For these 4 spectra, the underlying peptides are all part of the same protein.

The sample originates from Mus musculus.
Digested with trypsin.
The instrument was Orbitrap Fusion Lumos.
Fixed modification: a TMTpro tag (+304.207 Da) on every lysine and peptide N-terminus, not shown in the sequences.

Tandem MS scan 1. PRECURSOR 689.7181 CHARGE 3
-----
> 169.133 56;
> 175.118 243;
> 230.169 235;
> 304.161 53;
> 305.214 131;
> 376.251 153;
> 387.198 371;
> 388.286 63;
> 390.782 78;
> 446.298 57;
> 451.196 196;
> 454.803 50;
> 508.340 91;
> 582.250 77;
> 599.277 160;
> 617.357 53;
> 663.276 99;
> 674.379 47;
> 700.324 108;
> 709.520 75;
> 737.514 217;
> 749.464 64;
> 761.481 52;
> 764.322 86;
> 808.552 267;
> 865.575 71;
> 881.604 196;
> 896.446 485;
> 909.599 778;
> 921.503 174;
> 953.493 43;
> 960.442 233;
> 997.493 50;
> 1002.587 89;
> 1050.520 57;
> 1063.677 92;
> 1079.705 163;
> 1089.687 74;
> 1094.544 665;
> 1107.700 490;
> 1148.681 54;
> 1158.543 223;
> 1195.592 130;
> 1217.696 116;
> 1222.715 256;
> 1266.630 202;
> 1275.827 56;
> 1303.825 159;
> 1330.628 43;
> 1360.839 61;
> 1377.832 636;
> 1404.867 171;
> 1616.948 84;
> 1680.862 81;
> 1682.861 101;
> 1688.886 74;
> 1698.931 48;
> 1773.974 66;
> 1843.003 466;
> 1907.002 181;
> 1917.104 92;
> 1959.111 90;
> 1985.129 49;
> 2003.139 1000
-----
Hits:
1) KATPTPVTPDM[Oxidation]ER (prob. 99%)
Marked peaks: 175.118 is y1, 304.161 is y2, 305.214 is cleaved tag, 387.198 is y3-CH4SO, 446.298 is b3-H2O(2+), 451.196 is y3, 599.277 is y5-CH4SO, 663.276 is y5, 700.324 is y6-CH4SO, 709.520 is a1, 737.514 is b1, 764.322 is y6, 808.552 is b2, 881.604 is a3, 896.446 is y8-CH4SO, 909.599 is b3, 960.442 is y8, 997.493 is y9-CH4SO, 1079.705 is a5, 1089.687 is b5-H2O, 1094.544 is y10-CH4SO, 1107.700 is b5, 1158.543 is y10, 1195.592 is y11-CH4SO, 1266.630 is y12-CH4SO, 1275.827 is a7, 1303.825 is b7, 1330.628 is y12, 1404.867 is b8, 1616.948 is b10

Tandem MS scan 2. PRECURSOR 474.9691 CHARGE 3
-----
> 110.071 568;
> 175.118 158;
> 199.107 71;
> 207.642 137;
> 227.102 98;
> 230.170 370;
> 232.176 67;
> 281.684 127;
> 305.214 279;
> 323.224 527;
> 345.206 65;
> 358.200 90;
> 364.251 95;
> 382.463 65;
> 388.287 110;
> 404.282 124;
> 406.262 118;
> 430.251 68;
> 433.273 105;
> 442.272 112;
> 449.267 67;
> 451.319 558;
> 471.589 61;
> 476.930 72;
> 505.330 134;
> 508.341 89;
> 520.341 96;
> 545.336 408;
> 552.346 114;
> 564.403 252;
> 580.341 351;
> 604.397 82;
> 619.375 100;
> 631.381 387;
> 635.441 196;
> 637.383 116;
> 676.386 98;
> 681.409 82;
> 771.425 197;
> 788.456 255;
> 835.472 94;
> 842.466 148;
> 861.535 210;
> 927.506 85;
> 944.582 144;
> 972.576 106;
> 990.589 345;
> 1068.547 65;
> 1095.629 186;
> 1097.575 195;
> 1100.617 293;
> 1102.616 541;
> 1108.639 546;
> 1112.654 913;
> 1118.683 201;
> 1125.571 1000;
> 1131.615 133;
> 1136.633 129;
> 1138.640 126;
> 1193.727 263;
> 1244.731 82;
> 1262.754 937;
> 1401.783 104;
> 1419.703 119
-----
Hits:
1) TRPEALK (prob. 99%)
Marked peaks: 281.684 is b2(2+), 305.214 is cleaved tag, 406.262 is b1, 430.251 is b5(2+), 451.319 is y1, 545.336 is b2-NH3, 564.403 is y2, 635.441 is y3, 771.425 is b4-NH3, 788.456 is b4, 842.466 is b5-NH3, 861.535 is y5, 944.582 is a6, 972.576 is b6

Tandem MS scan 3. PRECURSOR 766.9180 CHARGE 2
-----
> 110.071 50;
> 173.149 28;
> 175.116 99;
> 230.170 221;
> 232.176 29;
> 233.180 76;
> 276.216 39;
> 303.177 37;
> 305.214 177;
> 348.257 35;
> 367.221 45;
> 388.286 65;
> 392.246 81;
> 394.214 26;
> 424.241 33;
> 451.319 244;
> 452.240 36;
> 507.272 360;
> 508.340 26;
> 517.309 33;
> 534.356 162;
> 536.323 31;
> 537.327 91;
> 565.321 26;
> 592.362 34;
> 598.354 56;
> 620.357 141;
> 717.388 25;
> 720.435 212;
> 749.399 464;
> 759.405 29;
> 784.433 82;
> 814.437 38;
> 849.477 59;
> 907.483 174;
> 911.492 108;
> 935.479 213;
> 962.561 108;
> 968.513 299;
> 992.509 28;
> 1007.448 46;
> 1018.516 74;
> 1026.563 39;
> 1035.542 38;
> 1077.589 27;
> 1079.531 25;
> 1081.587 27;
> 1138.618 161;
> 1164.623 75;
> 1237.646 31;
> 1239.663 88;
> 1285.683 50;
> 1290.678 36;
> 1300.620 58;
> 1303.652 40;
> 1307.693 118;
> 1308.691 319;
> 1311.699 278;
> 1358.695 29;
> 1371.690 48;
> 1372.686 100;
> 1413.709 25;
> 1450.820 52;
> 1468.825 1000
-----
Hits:
1) SDLEWM[Oxidation]K (prob. 99%)
Marked peaks: 305.214 is cleaved tag, 392.246 is b1, 451.319 is y1, 507.272 is b2, 534.356 is y2-CH4SO, 592.362 is a3, 598.354 is y2, 620.357 is b3, 720.435 is y3-CH4SO, 749.399 is b4, 784.433 is y3, 849.477 is y4-CH4SO, 907.483 is a5, 935.479 is b5, 962.561 is y5-CH4SO, 1018.516 is b6-CH4SO, 1026.563 is y5, 1077.589 is y6-CH4SO

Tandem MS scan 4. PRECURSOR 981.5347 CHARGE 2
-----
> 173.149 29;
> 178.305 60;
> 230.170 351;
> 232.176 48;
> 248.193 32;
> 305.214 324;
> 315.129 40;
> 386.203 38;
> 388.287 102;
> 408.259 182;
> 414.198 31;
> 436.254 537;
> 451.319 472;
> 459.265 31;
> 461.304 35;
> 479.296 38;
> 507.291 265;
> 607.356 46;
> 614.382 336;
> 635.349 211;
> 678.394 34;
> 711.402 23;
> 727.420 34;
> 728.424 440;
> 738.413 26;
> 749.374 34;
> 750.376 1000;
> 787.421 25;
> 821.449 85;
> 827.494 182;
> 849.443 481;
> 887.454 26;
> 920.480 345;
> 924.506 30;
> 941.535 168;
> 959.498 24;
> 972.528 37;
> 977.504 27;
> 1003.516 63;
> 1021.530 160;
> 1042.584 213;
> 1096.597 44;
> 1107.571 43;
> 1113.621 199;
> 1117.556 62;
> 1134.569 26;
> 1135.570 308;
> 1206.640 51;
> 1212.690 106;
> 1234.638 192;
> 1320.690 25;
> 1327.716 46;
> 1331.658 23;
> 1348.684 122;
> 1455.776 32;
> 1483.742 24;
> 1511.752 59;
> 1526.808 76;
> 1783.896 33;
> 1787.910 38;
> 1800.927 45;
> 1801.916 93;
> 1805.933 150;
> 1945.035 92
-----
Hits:
1) MAQDVATNVNYK (prob. 99%)
Marked peaks: 305.214 is cleaved tag, 315.129 is internal AQD, 386.203 is internal VATN, 408.259 is a1, 414.198 is internal AQDV, 436.254 is b1, 451.319 is y1, 479.296 is a2, 507.291 is b2, 607.356 is a3, 614.382 is y2, 635.349 is b3, 711.402 is y3-NH3, 728.424 is y3, 750.376 is b4, 821.449 is a5, 827.494 is y4, 849.443 is b5, 920.480 is b6, 924.506 is y5-NH3, 941.535 is y5, 972.528 is precursor-H2O(2+), 1003.516 is b7-H2O, 1021.530 is b7, 1042.584 is y6, 1096.597 is y7-NH3, 1107.571 is a8, 1113.621 is y7, 1117.556 is b8-H2O, 1135.570 is b8, 1206.640 is a9, 1212.690 is y8, 1234.638 is b9, 1320.690 is a10, 1327.716 is y9, 1331.658 is b10-NH3, 1348.684 is b10, 1455.776 is y10, 1483.742 is a11, 1511.752 is b11, 1526.808 is y11

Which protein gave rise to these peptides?
Nebulin (Neb, A0A571BF58).